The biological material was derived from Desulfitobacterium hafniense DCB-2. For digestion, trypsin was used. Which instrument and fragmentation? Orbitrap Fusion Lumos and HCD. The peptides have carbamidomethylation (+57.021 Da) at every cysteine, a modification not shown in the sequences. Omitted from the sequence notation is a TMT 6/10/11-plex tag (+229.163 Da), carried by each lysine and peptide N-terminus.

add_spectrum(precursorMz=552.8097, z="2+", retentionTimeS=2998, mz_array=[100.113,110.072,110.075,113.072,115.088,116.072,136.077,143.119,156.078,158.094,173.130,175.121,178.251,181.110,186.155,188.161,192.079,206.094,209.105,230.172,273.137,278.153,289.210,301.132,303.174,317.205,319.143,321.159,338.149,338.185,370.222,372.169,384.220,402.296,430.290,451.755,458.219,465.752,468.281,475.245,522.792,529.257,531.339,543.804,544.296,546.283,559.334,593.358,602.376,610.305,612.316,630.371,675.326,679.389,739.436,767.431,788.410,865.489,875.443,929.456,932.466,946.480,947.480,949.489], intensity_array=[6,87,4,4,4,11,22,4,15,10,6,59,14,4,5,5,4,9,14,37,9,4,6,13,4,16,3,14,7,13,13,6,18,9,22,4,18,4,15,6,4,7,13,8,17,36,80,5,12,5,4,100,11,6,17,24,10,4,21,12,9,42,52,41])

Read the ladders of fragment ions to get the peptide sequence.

The precursor appears at m/z 552.8097 with charge 2+; its neutral mass is 1103.605 Da.

The y series goes from the C-terminus, and its starting value is water plus a proton (19.018):
y1 175.121: +156.103 = R
y2 338.185: +163.064 = Y
y3 475.245: +137.060 = H
y4 546.283: +71.038 = A
y5 675.326: +129.043 = E
y6 788.410: +113.084 = L/I
From the end of the y ladder to the whole peptide (MH+): 316.20 = S with the terminal +229.16

Series: b; read from: N-terminus; start: a proton (1.007):
b1 317.205: +316.198 = S with the terminal +229.16
b2 430.290: +113.085 = L/I
b3 559.334: +129.044 = E
b4 630.371: +71.037 = A
b5 767.431: +137.060 = H
The gap from the last b ion to the whole peptide (MH+, less water) is 319.17, which corresponds to a gap consistent with R + Y

The peptide that matches is SLEAHYR, with a calculated mass of 1103.593 Da. These steps cannot tell L from I.

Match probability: 99%
Assigned peaks: imm. H = 110.07; imm. Y = 136.08; y1-NH3 = 158.09; y1 = 175.12; int AH-CO = 181.11; int AH = 209.11; cleaved tag = 230.17; int HY-CO = 273.14; a1 = 289.21; int HY = 301.13; b1 = 317.21; y2-NH3 = 321.16; int EAH = 338.15; y2 = 338.19; int AHY = 372.17; b5++ = 384.22; a2 = 402.30; b2 = 430.29; y3-NH3 = 458.22; b6++ = 465.75; y3 = 475.25; y4-NH3 = 529.26; a3 = 531.34; p-H2O++ = 543.80; p-NH3++ = 544.30; y4 = 546.28; b3 = 559.33; a4 = 602.38; b4 = 630.37; y5 = 675.33; a5 = 739.44; b5 = 767.43; y6 = 788.41